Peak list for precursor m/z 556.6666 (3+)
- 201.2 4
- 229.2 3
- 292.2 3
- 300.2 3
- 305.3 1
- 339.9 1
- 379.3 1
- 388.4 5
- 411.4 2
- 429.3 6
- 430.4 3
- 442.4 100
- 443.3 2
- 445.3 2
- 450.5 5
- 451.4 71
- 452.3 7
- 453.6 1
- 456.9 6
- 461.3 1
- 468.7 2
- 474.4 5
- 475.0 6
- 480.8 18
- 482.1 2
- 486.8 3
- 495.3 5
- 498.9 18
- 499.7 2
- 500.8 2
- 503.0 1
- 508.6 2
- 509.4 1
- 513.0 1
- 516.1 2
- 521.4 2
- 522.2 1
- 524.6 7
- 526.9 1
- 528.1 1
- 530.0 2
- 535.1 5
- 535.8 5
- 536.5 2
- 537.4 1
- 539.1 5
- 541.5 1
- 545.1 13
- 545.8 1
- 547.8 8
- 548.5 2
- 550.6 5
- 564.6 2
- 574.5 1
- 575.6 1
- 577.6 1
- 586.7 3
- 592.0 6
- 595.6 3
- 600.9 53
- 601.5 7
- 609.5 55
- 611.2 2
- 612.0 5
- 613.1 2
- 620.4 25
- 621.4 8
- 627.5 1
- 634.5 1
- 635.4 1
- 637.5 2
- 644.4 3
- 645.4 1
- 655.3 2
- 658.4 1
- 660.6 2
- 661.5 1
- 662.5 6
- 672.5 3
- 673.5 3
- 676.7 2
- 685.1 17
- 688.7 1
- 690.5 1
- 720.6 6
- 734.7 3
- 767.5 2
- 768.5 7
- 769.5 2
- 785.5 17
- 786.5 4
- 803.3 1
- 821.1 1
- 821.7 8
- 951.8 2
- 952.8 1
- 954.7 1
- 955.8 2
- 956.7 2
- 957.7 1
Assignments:
451.4 → y1
442.4 → y2^2
498.9 → y3^2
620.4 → y5^2
685.1 → y6^2
720.6 → y7^2
480.8 → y7^3
229.2 → b2
300.2 → b3
429.3 → b4
672.5 → b6
785.5 → b7
609.5 → b8^2
201.2 → a2
452.3 → y1 13C
786.5 → b7 13C
Suggested sequence: DLAEENLK[TMTpro]K[TMTpro] (98%)
Precursor mass error: +1.7 ppm; Intensity explained: 55%; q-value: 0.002; Taxon: Homo sapiens; Residues the ladder does not order: D1-L2, E5-N6

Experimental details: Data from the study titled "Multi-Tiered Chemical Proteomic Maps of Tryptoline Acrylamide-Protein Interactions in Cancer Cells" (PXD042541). This sample is of Homo sapiens origin. Experimental condition: strain: Ramos; material: cells. Digestion of the proteins employed trypsin. Which fragmentation method? CID. Low-resolution MS/MS; allow 0.5 m/z on fragment masses.